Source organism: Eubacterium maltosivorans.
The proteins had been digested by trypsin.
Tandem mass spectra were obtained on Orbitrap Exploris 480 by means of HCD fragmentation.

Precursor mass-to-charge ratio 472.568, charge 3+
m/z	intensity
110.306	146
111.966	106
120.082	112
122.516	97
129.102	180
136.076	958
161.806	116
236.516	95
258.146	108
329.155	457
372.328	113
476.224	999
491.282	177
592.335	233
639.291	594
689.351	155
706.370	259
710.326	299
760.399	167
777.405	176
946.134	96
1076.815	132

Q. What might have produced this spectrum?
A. RGDFYANTSKEK
Confidence: firm, 99%

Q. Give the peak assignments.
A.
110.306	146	none
111.966	106	none
120.082	112	immonium F
122.516	97	none
129.102	180	y(1)-H2O
136.076	958	immonium Y
161.806	116	none
236.516	95	none
258.146	108	y(2)-H2O
329.155	457	b(3)
372.328	113	none
476.224	999	b(4)
491.282	177	y(4)
592.335	233	y(5)
639.291	594	b(5)
689.351	155	y(6)-NH3
706.370	259	y(6)
710.326	299	b(6)
760.399	167	none
777.405	176	y(7)
946.134	96	none
1076.815	132	none

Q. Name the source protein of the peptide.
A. XRE family transcriptional regulator (CPZ25_005370, A0A4P9C5X8), residues 172 to 183.

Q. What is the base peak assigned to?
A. The ion b(4) gives the peak at m/z 476.224; it corresponds to the first 4 residues (RGDF), charge 1+.

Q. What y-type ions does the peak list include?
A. y4, y5, y6 and y7.

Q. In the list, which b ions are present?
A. b3, b4, b5 and b6.